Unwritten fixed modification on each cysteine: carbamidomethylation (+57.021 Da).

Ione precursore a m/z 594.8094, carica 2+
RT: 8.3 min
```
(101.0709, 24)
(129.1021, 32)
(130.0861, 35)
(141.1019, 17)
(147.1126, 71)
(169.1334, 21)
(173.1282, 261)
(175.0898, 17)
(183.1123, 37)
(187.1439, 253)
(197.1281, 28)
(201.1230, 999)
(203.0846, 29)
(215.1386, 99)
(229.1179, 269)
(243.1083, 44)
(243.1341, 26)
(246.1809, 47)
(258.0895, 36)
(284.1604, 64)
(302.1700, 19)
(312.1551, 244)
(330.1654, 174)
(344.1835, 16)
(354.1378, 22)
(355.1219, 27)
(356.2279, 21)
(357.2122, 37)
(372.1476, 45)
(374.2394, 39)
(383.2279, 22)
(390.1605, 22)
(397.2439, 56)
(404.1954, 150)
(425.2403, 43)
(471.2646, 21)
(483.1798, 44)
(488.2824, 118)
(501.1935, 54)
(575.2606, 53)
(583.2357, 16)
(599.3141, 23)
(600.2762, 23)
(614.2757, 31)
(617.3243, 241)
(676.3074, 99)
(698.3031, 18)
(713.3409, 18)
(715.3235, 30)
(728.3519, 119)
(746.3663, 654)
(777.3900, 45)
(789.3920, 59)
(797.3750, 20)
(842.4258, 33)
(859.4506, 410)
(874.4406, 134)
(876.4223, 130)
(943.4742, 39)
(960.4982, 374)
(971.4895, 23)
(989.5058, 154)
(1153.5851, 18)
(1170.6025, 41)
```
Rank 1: DLTLEENQVK (99%)
Modifications: none | Molecular formula: C50H85N13O20 | Theoretical neutral mass: 1187.6034 Da | Precursor error: +0.7 ppm | Cleavages seen: 8 of 9 | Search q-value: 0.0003 | Observed mass: 1187.604 Da
Identified fragments: imm Q 101.0709, y1-H2O 129.1021, y1-NH3 130.0861, y1 147.1126, LT-CO internal 187.1439, LT-H2O internal 197.1281, a2 201.1230, LT internal 215.1386, b2 229.1179, NQ internal 243.1083, LE internal 243.1341, y2 246.1809, a3 302.1700, b3-H2O 312.1551, b3 330.1654, TLE internal 344.1835, y3-H2O 356.2279, y3-NH3 357.2122, y3 374.2394, b4-H2O 425.2403, y4 488.2824, EENQ internal 501.1935, y5-H2O 599.3141, y5 617.3243, y6-H2O 728.3519, y6 746.3663, y7-NH3 842.4258, y7 859.4506, y8-NH3 943.4742, y8 960.4982

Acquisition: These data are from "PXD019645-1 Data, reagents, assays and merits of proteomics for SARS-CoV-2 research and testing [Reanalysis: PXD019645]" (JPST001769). Protease for the digest: trypsin. Instrument of acquisition: Orbitrap Fusion Lumos.